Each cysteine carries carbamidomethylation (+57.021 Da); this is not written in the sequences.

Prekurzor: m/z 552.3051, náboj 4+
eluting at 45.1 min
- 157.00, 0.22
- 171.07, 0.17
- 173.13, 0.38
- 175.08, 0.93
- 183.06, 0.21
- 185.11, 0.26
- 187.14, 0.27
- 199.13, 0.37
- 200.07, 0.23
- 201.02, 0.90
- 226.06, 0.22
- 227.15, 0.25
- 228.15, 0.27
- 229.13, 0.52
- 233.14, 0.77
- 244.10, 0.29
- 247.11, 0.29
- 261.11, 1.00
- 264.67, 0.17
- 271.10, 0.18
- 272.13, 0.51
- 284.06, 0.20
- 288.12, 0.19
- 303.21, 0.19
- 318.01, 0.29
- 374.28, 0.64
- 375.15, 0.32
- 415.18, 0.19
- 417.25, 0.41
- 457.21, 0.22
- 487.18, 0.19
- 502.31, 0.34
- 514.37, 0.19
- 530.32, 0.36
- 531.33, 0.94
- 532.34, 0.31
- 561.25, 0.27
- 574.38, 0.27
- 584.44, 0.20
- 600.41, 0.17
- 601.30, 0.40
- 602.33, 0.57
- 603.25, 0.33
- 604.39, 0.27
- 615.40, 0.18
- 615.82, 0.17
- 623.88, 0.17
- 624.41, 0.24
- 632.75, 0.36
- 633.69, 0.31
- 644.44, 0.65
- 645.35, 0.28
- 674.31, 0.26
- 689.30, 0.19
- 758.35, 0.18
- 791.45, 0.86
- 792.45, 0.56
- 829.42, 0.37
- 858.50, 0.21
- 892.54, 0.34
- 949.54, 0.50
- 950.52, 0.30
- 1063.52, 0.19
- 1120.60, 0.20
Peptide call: VKPYIIDLGSGNGTFLNNKR
Probability: 99%
Could also be: none
Monoisotopic mass: 2205.1906 Da
Backbone bonds with an ion: 14 of 19
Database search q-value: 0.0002
Ion assignments: {"y1": 175.08, "y2": 303.21, "y3": 417.25, "y4": 531.33, "y5": 644.44, "y6": 791.45, "y7": 892.54, "y8": 949.54, "y9": 1063.52, "y10": 1120.60, "y10++": 561.25, "y10+++": 374.28, "y12++": 632.75, "y13++": 689.30, "b2": 228.15, "b5": 601.30, "b7": 829.42, "b7++": 415.18, "y12-H2O++": 623.88, "y4 13C": 532.34, "y5 13C": 645.35, "y6 13C": 792.45, "y8 13C": 950.52}

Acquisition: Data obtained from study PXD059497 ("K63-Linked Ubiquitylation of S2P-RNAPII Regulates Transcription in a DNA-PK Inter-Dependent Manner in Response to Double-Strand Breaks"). Sample: Homo sapiens. Conditions of this sample: strain: U2OS; material: cell lysate immunoprecipitate; treatment: neocarzinostatin; time: 2 h; antibody: S2P-RNAPII; extract: immunoprecipitation, on-bead digestion. Digestion of the proteins employed trypsin. Note that the data were acquired on Orbitrap Fusion Lumos with HCD fragmentation. Expect fragment mass errors of up to 0.5 m/z.